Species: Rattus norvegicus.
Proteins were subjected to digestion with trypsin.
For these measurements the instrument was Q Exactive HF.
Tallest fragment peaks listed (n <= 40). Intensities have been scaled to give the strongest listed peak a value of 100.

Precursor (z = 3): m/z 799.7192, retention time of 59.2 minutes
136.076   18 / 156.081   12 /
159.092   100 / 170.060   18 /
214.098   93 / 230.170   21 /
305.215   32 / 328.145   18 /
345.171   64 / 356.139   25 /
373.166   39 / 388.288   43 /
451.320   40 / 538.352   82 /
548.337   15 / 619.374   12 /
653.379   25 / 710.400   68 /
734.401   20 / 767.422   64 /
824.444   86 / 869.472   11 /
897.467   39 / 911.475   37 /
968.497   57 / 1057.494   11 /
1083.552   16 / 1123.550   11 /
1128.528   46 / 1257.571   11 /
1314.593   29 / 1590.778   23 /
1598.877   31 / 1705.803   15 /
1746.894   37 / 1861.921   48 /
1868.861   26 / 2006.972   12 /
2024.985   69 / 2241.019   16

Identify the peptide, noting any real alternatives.
WWYDK[TMTpro]GEC[Carbamidomethyl]GSGGGDSK[TMTpro]
Probability: 0.99
Also possible: none close

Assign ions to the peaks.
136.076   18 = imm(Y) / 156.081   12 = unknown /
159.092   100 = imm(W) / 170.060   18 = unknown /
214.098   93 = unknown / 230.170   21 = unknown /
305.215   32 = tag ion / 328.145   18 = unknown /
345.171   64 = a2 / 356.139   25 = unknown /
373.166   39 = b2 / 388.288   43 = unknown /
451.320   40 = y1 / 538.352   82 = y2 /
548.337   15 = int. DK[TMTpro] / 619.374   12 = int. K[TMTpro]GE /
653.379   25 = y3 / 710.400   68 = y4 /
734.401   20 = int. DK[TMTpro]GE / 767.422   64 = y5 /
824.444   86 = y6 / 869.472   11 = unknown /
897.467   39 = unknown / 911.475   37 = y7 /
968.497   57 = y8 / 1057.494   11 = unknown /
1083.552   16 = b5 / 1123.550   11 = b6-NH3 /
1128.528   46 = y9 / 1257.571   11 = y10 /
1314.593   29 = y11 / 1590.778   23 = unknown /
1598.877   31 = unknown / 1705.803   15 = unknown /
1746.894   37 = y12 / 1861.921   48 = y13 /
1868.861   26 = unknown / 2006.972   12 = y14-H2O /
2024.985   69 = y14 / 2241.019   16 = unknown

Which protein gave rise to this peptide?
Glutamate receptor 1 (Gria1, P19490), residues 780 to 795; number of other genes with the same peptide: 3.

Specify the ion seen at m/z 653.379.
At m/z 653.379 the ion is y3, which denotes the last 3 residues (DSK), charge 1+.

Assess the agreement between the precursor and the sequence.
Calc. m/z 799.7190, error +0.2 ppm.

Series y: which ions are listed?
y1, y2, y3, y4, y5, y6, y7, y8, y9, y10, y11, y12, y13 and y14.